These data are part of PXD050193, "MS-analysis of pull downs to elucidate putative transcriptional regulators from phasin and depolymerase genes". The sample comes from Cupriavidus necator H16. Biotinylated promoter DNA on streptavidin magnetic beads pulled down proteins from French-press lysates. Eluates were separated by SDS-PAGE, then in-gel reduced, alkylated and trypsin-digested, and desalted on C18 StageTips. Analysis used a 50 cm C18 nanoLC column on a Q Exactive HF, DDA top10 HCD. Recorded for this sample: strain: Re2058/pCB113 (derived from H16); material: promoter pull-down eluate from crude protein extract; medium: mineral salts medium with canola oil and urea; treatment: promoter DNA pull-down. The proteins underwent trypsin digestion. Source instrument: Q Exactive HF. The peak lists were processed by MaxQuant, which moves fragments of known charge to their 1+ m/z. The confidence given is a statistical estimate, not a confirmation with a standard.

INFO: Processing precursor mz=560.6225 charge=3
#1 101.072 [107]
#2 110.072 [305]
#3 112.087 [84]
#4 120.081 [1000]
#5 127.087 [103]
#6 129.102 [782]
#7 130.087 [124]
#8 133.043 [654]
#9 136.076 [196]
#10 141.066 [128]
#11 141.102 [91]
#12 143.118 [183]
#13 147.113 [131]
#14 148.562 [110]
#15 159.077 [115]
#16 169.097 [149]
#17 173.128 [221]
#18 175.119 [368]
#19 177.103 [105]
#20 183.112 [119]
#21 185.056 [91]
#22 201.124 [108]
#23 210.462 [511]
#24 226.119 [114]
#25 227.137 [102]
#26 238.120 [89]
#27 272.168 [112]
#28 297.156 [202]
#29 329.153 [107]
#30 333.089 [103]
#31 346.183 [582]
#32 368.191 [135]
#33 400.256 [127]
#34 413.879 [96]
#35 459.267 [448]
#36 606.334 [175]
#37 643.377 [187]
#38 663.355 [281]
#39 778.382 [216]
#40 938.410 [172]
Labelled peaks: y1+ at 175.119; y3+ at 346.183; y4+ at 459.267; y5+ at 606.334; y6+ at 663.355; y7+ at 778.382; y8+ at 938.410; b4+ at 400.256; b7+ at 643.377; y3-NH3+ at 329.153; imm(R-NH3) at 112.087; imm(F) at 120.081; imm(C(cam)) at 133.043
Best hit: KTAVVSGVC[Carbamidomethyl]DGFIGNR, near certain, 99%
PTMs: carbamidomethylation on C9; Formula: C71H118N22O23S; Monoisotopic mass: 1678.8461 Da; Intensity explained: 49%; Protein: 3-hydroxyacyl-CoA dehydrogenase (H16_A1526, Q0KBG3); Order not shown by the fragments: K1-V4, V5-G7, G14-N15